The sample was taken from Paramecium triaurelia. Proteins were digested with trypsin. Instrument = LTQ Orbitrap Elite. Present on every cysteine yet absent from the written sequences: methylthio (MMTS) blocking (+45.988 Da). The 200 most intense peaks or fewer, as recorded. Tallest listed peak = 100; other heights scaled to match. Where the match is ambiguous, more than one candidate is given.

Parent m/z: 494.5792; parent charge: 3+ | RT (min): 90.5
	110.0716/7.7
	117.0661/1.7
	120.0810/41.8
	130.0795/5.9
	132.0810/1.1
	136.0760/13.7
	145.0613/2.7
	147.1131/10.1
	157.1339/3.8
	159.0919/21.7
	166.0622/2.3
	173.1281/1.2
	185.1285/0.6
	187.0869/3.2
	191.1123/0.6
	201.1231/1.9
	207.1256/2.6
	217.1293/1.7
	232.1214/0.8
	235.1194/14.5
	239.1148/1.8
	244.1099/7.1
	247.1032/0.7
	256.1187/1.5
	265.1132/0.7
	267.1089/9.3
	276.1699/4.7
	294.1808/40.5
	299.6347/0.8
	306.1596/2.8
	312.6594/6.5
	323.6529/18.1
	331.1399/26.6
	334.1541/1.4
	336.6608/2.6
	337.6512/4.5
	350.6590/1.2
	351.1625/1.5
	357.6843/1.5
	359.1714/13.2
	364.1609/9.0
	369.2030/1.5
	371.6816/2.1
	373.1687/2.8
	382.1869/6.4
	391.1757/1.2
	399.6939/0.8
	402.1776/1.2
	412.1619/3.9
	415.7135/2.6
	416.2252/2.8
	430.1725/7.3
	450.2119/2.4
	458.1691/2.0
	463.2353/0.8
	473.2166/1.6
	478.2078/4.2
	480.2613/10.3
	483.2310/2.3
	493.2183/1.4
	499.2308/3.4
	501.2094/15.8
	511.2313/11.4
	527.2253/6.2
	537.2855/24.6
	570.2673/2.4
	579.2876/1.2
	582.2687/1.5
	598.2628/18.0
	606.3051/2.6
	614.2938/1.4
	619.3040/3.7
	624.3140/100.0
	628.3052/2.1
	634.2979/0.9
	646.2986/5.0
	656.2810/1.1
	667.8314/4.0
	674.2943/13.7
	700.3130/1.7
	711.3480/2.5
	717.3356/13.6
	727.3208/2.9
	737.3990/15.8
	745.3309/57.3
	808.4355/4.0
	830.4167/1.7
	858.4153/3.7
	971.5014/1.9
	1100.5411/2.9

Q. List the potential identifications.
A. {"FPHEYAISGWFK": "99%"}

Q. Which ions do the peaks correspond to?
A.
  147.11 y1+
  294.18 y2+
  480.26 y3+
  537.29 y4+
  624.31 y5+
  312.66 y5++
  737.40 y6+
  369.20 y6++
  808.44 y7+
  971.50 y8+
  1100.54 y9+
  619.30 y10++
  667.83 y11++
  382.19 b3+
  511.23 b4+
  256.12 b4++
  674.29 b5+
  337.65 b5++
  745.33 b6+
  373.17 b6++
  858.42 b7+
  276.17 y2-H2O+
  463.24 y3-NH3+
  232.12 y3-NH3++
  606.31 y5-H2O+
  656.28 b5-H2O+
  727.32 b6-H2O+
  364.16 b6-H2O++
  646.30 a5+
  717.34 a6+
  830.42 a7+
  117.07 int SG-CO
  145.06 int SG
  157.13 int AI-CO
  173.13 int IS-CO
  185.13 int AI
  201.12 int IS
  207.13 int PH-CO
  235.12 int PH
  239.11 int HE-CO
  244.11 int GW
  267.11 int HE
  306.16 int WF-CO
  331.14 int SGW
  334.15 int WF
  391.18 int GWF
  412.16 int HEY-H2O
  430.17 int HEY
  478.21 int SGWF
  501.21 int HEYA
  527.23 int PHEY
  598.26 int PHEYA
  711.35 int PHEYAI
  110.07 immonium H
  120.08 immonium F
  136.08 immonium Y
  159.09 immonium W

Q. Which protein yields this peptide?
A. Uncharacterized protein (POCTA_138.1.T0090058, A0A8S1SCR8, Paramecium octaurelia), residues 960 to 971 (shared; other genes: 7).

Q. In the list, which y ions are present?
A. y1, y2, y3, y4, y5, y6, y7, y8, y9, y10 and y11.

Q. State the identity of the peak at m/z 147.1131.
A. The peak at m/z 147.1131 is the ion y1+, which here means the last residue (K), charge 1+.